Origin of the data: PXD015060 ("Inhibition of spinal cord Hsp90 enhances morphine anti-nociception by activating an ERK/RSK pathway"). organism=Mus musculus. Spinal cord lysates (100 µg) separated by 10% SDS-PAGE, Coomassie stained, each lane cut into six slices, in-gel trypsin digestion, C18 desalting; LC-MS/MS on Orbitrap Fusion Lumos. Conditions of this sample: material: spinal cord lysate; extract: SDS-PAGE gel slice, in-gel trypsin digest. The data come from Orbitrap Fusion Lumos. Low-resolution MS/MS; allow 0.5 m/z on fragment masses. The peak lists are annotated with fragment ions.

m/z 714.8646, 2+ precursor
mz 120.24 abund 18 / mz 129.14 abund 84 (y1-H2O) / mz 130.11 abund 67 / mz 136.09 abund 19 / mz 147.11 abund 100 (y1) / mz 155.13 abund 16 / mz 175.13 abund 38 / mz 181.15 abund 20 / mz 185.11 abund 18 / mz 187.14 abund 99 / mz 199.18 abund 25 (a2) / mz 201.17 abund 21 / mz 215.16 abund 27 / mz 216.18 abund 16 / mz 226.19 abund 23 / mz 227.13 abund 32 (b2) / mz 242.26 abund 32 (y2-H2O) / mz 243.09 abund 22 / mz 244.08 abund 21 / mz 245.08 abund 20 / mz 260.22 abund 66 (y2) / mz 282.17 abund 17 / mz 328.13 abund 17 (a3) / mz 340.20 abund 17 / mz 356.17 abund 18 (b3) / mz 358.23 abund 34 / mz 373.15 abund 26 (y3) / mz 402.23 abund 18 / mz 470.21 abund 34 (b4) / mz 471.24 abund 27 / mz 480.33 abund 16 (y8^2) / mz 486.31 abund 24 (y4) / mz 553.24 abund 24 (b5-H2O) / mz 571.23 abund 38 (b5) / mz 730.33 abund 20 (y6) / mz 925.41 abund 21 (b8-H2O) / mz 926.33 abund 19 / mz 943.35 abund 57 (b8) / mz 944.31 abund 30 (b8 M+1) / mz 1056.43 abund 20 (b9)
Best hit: [Gln->pyro-Glu]-QDENTKEDILLK 99%
Modified residues: cyclisation to pyroglutamate on the N-terminus
Precursor mass error: +0.2 ppm
Protein match: Vacuolar protein sorting-associated protein 8 homolog (Vps8, Q0P5W1)
Residues: 1101-1112
Precursor neutral mass: 1427.715 Da
Stretches of unproven order: Q1-D2, E7-D8